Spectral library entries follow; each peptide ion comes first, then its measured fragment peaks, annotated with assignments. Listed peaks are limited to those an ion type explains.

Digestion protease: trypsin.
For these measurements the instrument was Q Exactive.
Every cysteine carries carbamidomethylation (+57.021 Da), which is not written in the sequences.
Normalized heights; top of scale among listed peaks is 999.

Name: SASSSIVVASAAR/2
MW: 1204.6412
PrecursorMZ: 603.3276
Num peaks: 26
86.099 50 L/I immonium
175.122 91 y1
228.099 95 b3-H2O
244.094 73 SSS-H2O internal
246.109 123 b3
246.160 19 y2
262.104 29 SSS internal
315.131 99 b4-H2O
317.194 53 y3
333.145 23 b4
375.192 30 SSSI internal
402.163 113 b5-H2O
404.227 157 y4
420.172 39 b5
458.242 18 y5-NH3
475.264 368 y5
505.265 29 a6
515.245 54 b6-H2O
533.261 20 b6
574.333 578 y6
614.321 35 b7-H2O
673.402 999 y7
786.486 327 y8
873.519 322 y9
960.551 182 y10
1047.584 217 y11
Chance of being right: 99%

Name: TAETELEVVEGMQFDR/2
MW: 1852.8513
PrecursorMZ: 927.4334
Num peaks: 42
145.098 166 a2
173.093 323 b2
175.120 315 y1
201.087 60 AE internal
213.088 125 ET-H2O internal
231.099 191 ET internal
243.134 53 EL internal
284.125 103 b3-H2O
290.148 51 y2
302.135 208 b3
326.173 23 TEL-H2O internal
342.132 75 ETE-H2O internal
344.184 59 TEL internal
360.143 59 ETE internal
385.173 140 b4-H2O
403.182 122 b4
431.180 27 AETE internal
437.217 124 y3
473.227 70 ETEL internal
514.216 178 b5-H2O
532.228 151 b5
565.277 136 y4
627.299 158 b6-H2O
645.312 133 b6
696.320 106 y5
753.337 689 y6
756.344 153 b7-H2O
774.353 129 b7
855.410 83 b8-H2O
864.368 54 y7-H2O
873.411 115 b8
882.380 711 y7
972.506 28 b9
981.448 999 y8
1080.518 713 y9
1191.557 74 y10-H2O
1209.562 815 y10
1322.645 584 y11
1433.678 55 y12-H2O
1451.695 253 y12
1552.733 181 y13
1681.767 72 y14
Chance of being right: 99%